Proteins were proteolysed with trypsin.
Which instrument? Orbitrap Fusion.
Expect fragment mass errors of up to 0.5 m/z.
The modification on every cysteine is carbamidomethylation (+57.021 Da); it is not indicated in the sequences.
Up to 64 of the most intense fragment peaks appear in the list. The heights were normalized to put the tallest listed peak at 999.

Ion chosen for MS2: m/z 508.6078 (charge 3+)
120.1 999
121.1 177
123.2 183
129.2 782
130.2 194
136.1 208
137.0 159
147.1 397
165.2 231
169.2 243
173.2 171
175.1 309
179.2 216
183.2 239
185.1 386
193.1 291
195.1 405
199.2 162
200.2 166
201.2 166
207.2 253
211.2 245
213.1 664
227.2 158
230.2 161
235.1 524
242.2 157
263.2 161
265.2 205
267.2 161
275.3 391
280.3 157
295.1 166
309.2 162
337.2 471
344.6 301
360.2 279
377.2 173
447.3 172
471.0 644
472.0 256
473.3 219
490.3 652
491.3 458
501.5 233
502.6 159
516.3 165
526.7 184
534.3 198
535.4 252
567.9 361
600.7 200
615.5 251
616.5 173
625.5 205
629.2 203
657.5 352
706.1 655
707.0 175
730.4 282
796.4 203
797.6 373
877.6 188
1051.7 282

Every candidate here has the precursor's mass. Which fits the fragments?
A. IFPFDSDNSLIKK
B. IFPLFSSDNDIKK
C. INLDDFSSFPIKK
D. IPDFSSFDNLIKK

Choose D, IPDFSSFDNLIKK.

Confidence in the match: 0.99
Peak identities: {"y1": 147.1, "y2": 275.3, "y4": 501.5, "y5": 615.5, "y6": 730.4, "y7": 877.6, "y9": 1051.7, "y9²⁺": 526.7, "y11²⁺": 657.5, "y12²⁺": 706.1, "y12³⁺": 471.0, "b2": 211.2, "b4": 473.3, "b11²⁺": 625.5, "y1-H2O": 129.2, "b2-H2O": 193.1, "a2": 183.2, "immonium F": 120.1}